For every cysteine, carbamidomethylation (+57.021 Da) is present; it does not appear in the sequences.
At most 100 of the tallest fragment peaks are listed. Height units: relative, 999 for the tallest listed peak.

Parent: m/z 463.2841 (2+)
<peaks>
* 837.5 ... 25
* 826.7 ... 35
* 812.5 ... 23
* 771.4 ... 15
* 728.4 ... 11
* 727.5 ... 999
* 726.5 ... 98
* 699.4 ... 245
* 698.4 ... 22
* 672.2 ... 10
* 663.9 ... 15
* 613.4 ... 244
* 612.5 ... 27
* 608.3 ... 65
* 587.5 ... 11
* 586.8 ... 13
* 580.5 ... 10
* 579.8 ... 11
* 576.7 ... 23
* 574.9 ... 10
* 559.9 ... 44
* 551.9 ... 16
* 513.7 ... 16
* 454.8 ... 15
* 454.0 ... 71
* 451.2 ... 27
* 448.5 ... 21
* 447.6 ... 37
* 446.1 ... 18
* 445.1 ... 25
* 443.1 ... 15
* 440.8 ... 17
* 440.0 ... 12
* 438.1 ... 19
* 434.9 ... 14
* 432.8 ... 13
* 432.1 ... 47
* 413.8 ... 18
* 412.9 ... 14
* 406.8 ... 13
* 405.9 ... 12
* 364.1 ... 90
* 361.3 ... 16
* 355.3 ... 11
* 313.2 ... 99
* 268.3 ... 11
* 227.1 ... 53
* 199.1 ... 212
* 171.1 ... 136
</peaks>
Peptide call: VVNPTFIK[+8.0142]
Probability correct: 99%
Modified residues: a heavy SILAC label on K8
Chemical formula: C38[13C]6H72N8[15N]2O11
Theoretical neutral mass: 924.5524 Da
Precursor mass error: +1.3 ppm
Matched intensity: 60%
Source protein: 4-amino-4-deoxychorismate lyase (pabC, A0A0H3KBG6)
Protein's organism: Staphylococcus aureus
Measured neutral mass: 924.554 Da
Fragment annotation:
171.1,a(2)
199.1,b(2)
313.2,b(3)
364.1,y(6)^2
613.4,y(5)
727.5,y(6)
728.4,y(6) M+1
826.7,y(7)

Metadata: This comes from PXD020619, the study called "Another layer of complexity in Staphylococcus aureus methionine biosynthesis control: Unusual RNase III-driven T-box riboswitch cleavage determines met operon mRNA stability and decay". Material from Staphylococcus aureus subsp. aureus str. Newman was analysed. Protein digestion was performed with trypsin. Fragmentation was carried out by CID. Low-resolution MS/MS; allow 0.5 m/z on fragment masses.